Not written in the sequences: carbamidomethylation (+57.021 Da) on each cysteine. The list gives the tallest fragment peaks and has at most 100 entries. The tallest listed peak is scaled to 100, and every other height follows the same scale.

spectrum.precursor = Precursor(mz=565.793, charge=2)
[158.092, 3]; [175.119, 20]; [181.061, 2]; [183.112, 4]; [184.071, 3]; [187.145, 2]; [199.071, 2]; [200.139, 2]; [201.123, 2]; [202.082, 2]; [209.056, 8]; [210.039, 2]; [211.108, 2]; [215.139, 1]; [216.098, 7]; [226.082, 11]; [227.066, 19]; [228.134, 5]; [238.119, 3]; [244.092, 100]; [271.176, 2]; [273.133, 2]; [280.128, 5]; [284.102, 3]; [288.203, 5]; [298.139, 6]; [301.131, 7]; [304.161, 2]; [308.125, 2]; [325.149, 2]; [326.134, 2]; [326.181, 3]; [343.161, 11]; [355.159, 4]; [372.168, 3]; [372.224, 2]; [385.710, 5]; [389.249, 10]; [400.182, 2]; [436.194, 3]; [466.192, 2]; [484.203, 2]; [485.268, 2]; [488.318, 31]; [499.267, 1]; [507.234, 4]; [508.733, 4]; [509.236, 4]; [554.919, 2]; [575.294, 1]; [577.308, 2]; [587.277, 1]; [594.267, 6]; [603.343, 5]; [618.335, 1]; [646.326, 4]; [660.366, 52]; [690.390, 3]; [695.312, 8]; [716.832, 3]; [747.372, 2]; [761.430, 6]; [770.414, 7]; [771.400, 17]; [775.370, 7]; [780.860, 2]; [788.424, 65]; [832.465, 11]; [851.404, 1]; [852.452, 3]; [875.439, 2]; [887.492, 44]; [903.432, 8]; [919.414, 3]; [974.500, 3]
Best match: DQVQGDVTIR (confidence 99%)
PTMs: none
Formula: C46H79N15O18
Explained intensity: 73%
Backbone bonds with an ion: 8 of 9
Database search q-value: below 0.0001
Protein: Glutamate--tRNA ligase 2 (gltX2, Q5LRH2)
Residues: 156-165
Species: Ruegeria pomeroyi
Stretches of unproven order: D1-Q2
Labelled peaks: y1-NH3 (158.092), y1 (175.119), internal-VT-H2O (183.112), internal-TI-CO (187.145), internal-QV-CO (200.139), internal-VT (201.123), internal-TI (215.139), a2 (216.098), b2-H2O (226.082), b2-NH3 (227.066), internal-QV (228.134), b2 (244.092), y2-NH3 (271.176), y2 (288.203), b3-H2O (325.149), b3-NH3 (326.134), b3 (343.161), y3-NH3 (372.224), y7-H2O++ (385.710), y3 (389.249), internal-VQGD (400.182), y4 (488.318), y5 (603.343), y6 (660.366), y7-H2O (770.414), y7-NH3 (771.400), y7 (788.424), y8 (887.492)

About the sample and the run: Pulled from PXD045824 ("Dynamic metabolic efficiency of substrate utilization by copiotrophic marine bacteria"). Species listed for the study: Alteromonas macleodii and Ruegeria pomeroyi DSS-3. The sample: strain: DSS-3; material: cells; medium: acetate. Protein digestion was performed with trypsin. Instrument used: Orbitrap Fusion.